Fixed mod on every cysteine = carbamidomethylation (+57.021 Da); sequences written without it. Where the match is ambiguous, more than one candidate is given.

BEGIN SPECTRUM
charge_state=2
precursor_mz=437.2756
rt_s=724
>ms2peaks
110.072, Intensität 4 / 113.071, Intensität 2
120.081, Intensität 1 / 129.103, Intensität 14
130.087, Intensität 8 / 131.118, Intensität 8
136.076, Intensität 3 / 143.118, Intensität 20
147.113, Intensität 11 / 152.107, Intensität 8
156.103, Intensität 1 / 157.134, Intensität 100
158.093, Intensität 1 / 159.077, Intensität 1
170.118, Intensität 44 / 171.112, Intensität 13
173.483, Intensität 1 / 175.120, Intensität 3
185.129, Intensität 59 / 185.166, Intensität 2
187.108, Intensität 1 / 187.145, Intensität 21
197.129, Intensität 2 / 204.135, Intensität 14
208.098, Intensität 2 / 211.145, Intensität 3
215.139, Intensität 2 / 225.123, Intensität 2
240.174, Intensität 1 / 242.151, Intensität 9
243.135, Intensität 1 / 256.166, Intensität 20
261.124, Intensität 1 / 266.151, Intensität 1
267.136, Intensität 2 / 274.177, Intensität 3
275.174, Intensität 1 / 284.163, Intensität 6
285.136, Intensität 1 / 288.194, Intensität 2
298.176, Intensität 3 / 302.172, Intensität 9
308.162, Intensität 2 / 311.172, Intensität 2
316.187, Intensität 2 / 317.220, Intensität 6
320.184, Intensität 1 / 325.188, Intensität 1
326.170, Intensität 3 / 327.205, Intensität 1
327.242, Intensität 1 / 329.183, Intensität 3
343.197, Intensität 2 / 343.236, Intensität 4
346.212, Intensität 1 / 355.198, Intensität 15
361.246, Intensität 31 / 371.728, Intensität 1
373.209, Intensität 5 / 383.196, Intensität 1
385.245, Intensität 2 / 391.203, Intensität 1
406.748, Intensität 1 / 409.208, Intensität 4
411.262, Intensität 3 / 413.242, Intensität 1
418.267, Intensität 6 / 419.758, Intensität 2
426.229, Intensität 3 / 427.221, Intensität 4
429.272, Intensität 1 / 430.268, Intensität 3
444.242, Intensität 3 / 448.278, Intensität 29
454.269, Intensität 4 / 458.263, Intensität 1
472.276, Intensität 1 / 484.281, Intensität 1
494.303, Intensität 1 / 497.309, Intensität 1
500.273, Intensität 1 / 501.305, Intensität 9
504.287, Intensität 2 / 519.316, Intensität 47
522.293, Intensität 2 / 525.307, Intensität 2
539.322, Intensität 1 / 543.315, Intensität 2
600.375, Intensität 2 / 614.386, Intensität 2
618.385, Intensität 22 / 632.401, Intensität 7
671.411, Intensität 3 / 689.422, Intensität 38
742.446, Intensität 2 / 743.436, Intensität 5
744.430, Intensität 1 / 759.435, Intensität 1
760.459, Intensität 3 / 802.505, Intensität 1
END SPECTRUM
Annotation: y1 (147.113) | y2 (361.246) | y3 (448.278) | y4 (519.316) | y5 (618.385) | y6 (689.422) | y7 (802.505) | b2 (185.129) | b3 (256.166) | y1-H2O (129.103) | y1-NH3 (130.087) | y2-H2O (343.236) | y3-H2O (430.268) | y4-H2O (501.305) | y5-H2O (600.375) | y6-H2O (671.411) | a2 (157.134) | internal AV-CO (143.118) | internal AS (159.077) | internal AV (171.112) | internal AVA (242.151) | internal SK[+86.0368]-CO (274.177) | internal SK[+86.0368]-H2O (284.163) | internal SK[+86.0368] (302.172) | internal AVAS (329.183) | internal ASK[+86.0368]-H2O (355.198) | internal ASK[+86.0368] (373.209) | internal VASK[+86.0368] (472.276)
Possible peptides:
* ALAVASK[+86.0368]K: 90%
Modifications: hydroxyisobutyrylation on K7
Molecular formula: C39H72N10O12
Precursor mass error: +4.0 ppm
Bond coverage: 7 of 7
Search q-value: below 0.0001
Protein match: Myosin-10 (Myh10, Q61879)
Position in protein: 1613-1620
Species: Mus musculus
Order not shown by the fragments: none

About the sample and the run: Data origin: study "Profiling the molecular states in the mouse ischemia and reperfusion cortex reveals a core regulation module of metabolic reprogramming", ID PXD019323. Sample source (organism): Mus musculus. The proteins underwent trypsin digestion. Measured on Q Exactive Plus (HCD).